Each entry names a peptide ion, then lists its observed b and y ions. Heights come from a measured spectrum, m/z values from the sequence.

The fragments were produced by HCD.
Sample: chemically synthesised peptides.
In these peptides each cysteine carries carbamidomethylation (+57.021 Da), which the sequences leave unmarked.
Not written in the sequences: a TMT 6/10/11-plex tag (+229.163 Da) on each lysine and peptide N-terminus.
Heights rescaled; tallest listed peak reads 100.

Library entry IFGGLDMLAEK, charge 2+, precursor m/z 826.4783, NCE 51
343.2543	100	b1
376.2757	32	y1
490.3227	28	b2
505.3183	13	y2
547.3442	26	b3
576.3555	20	y3
604.3656	30	b4
717.4497	7	b5
820.4800	3	y5
832.4766	65	b6
935.5070	4	y6
963.5171	5	b7
1076.6012	2	b8

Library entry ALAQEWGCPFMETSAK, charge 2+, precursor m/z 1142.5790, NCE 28
301.2073	28	b1
376.2757	47	y1
414.2914	47	b2
447.3128	24	y2
485.3285	45	b3
534.3448	25	y3
613.3871	47	b4
635.3926	44	y4
742.4297	91	b5
764.4351	21	y5
895.4756	16	y6
928.5090	67	b6
985.5305	30	b7
1042.5441	5	y7
1139.5968	100	y8
1145.5610	72	b8
1299.6274	21	y9
1356.6489	60	y10
1389.6823	10	b10
1520.7228	10	b11
1542.7283	37	y11
1649.7654	11	b12
1671.7709	13	y12
1799.8295	4	y13
1870.8666	5	y14
1908.8822	3	b15

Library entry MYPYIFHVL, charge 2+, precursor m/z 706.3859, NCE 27
231.1703	2	y2
361.2107	2	b1
368.2292	13	y3
515.2977	5	y4
524.2740	4	b2
591.3044	100	b7 2+
640.8386	64	b8 2+
784.3901	7	b4
897.4742	18	b5
1044.5426	35	b6
1181.6016	1	b7

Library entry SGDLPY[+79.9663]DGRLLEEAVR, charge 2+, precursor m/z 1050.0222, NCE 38
175.1190	24	y1
274.1874	4	y2
317.2022	8	b1
345.2245	15	y3
374.2237	4	b2
474.2671	14	y4
489.2506	100	b3
521.8038	10	y9 2+
602.3347	23	b4
603.3097	6	y5
635.7870	2	b9 2+
699.3875	3	b5
716.3937	6	y6
748.8710	1	b11 2+
749.3585	8	y12 2+
805.9005	19	y13 2+
813.3923	2	b12 2+
829.4778	8	y7
877.9136	2	b13 2+
891.9247	2	y15 2+
913.4322	2	b14 2+
942.4171	2	b6
962.9664	4	b15 2+
1042.6003	24	y9
1057.4441	14	b7
1497.7097	3	y12
1610.7938	3	y13
1825.8571	1	b14

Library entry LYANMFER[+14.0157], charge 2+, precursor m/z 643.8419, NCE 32
189.1346	100	y1
318.1772	4	y2
343.2543	59	b1
465.2456	5	y3
506.3176	23	b2
577.3547	14	b3
596.2861	4	y4
691.3976	39	b4
710.3290	10	y5
781.3661	18	y6
822.4381	42	b5
944.4294	48	y7
969.5065	22	b6
1098.5492	36	b7

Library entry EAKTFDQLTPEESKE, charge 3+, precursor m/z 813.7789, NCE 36
359.2128	5	b1
394.2575	3	b3 2+
430.2499	3	b2
444.7814	4	b4 2+
474.2478	12	y6 2+
505.3183	5	y2
518.3156	6	b5 2+
524.7716	2	y7 2+
575.8290	100	b6 2+
592.3503	16	y3
639.8583	58	b7 2+
696.4004	36	b8 2+
721.3929	14	y4
746.9242	28	b9 2+
787.5078	2	b3
850.4355	7	y5
859.9719	1	b11 2+
924.4932	1	b12 2+
947.4883	52	y6
1041.0620	1	y14 2+
1048.5360	10	y7
1150.6509	4	b6
1161.6200	2	y8
1278.7095	2	b7
1289.6786	2	y9
1391.7935	2	b8

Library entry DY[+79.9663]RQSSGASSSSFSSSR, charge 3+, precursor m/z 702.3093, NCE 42
175.1190	100	y1
262.1510	21	y2
345.1971	81	b1
349.1830	14	y3
372.6676	42	b3 2+
436.2150	38	y4
436.6969	5	b4 2+
466.2094	17	y9 2+
480.2129	6	b5 2+
523.7289	8	b6 2+
552.2396	17	b7 2+
573.7547	23	y12 2+
583.2834	22	y5
587.7582	24	b8 2+
588.2268	29	b2
617.2708	9	y13 2+
631.2742	12	b9 2+
670.3155	56	y6
674.7902	8	b10 2+
718.3063	8	b11 2+
744.3279	42	b3
757.3475	40	y7
759.3506	9	y15 2+
844.3795	40	y8
880.8654	20	y16 2+
931.4116	47	y9
965.9045	18	b16 2+
1002.4487	18	y10
1059.4701	38	y11
1233.5342	13	y13

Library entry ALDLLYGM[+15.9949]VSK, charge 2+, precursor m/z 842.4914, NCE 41
301.2073	30	b1
376.2757	19	y1
414.2914	14	b2
463.3078	21	y2
529.3184	100	b3
562.3762	11	y3
642.4024	44	b4
755.4865	30	b5
766.4330	1	y5
918.5498	10	b6
929.4964	1	y6
975.5712	10	b7
1122.6067	1	b8

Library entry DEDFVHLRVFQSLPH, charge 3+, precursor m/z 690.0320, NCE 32
156.0768	64	y1
253.1295	100	y2
345.1971	3	b1
366.2136	2	y3
474.2397	2	b2
486.7349	4	b6 2+
589.2667	16	b3
621.3275	4	b8 2+
670.8616	2	b9 2+
736.3351	4	b4
740.4146	5	y12 2+
744.3959	6	b10 2+
808.4252	13	b11 2+
835.4035	6	b5
851.9412	75	b12 2+
908.4832	87	b13 2+
957.0096	6	b14 2+

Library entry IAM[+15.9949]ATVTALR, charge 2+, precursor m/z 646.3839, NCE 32
175.1190	100	y1
288.2030	19	y2
343.2543	44	b1
414.2914	25	b2
460.2878	6	y4
559.3562	12	y5
561.3268	6	b3
660.4039	6	y6
731.4410	25	y7
733.4116	19	b5
832.4800	6	b6
933.5276	6	b7
949.5135	12	y9
1004.5648	6	b8
1117.6488	6	b9

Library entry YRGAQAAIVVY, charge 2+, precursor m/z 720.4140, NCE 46
182.0812	18	y1
281.1496	7	y2
393.2336	9	b1
403.2296	56	b5 2+
438.7481	96	b6 2+
474.2667	95	b7 2+
530.8087	11	b8 2+
677.3932	8	b4
805.4518	23	b5
876.4889	57	b6
947.5260	100	b7
1060.6101	20	b8